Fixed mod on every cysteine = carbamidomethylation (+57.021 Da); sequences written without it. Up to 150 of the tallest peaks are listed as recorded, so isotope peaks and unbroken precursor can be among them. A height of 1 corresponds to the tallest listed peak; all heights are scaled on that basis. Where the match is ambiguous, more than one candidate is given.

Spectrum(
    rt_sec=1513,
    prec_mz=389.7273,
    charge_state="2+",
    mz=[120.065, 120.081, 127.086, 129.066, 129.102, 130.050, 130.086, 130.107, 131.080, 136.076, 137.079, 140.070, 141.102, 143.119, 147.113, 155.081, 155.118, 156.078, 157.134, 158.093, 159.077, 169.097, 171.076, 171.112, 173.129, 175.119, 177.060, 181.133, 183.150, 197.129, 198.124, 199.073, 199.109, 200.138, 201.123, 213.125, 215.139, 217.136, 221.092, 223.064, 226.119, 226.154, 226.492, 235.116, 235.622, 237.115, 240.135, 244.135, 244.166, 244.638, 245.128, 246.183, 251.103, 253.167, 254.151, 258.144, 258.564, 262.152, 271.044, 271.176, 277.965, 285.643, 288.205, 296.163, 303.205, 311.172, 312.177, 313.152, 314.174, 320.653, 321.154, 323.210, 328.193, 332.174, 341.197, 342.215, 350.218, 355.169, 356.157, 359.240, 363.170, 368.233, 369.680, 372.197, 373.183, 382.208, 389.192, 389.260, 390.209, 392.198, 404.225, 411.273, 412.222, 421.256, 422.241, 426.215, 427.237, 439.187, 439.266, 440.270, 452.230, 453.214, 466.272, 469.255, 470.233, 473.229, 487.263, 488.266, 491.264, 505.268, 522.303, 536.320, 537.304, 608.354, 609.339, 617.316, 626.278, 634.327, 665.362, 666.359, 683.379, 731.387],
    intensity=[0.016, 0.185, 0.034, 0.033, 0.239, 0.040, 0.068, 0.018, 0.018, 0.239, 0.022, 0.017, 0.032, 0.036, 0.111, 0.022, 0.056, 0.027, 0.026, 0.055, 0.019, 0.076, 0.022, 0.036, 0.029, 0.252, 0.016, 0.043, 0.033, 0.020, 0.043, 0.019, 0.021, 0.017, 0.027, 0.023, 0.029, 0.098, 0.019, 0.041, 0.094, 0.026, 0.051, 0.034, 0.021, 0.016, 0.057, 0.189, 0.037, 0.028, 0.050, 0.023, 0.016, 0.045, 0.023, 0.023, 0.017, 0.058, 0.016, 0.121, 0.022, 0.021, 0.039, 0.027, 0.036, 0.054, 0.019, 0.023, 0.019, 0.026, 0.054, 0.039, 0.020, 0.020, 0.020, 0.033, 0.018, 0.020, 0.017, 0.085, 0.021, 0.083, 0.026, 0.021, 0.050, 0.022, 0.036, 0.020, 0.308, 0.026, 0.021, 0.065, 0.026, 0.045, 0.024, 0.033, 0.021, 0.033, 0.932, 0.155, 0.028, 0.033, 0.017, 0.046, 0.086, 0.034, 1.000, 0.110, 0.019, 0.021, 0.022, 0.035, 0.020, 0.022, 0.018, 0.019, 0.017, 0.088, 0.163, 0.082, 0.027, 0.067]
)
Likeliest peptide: IGAAYGVK (prob. 90%)
Modified residues: none
Intensity explained: 15%
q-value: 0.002
Measured neutral mass: 777.440 Da
Fragment matches:
129.102	y1-H2O
130.086	y1-NH3
130.107	y1-H2O isotope
136.076	imm(Y)
137.079	imm(Y) isotope
143.119	a2
147.113	y1
171.112	b2
246.183	y2
296.163	y6-NH3 2+
303.205	y3
466.272	y4
537.304	y5
665.362	y7
666.359	y7 isotope

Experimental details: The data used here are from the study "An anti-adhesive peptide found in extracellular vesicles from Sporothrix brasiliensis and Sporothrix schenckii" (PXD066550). Material from Sporothrix sp. was analysed. Proteolytic enzyme: trypsin. Fragmentation by HCD; spectra measured on Orbitrap Exploris 480.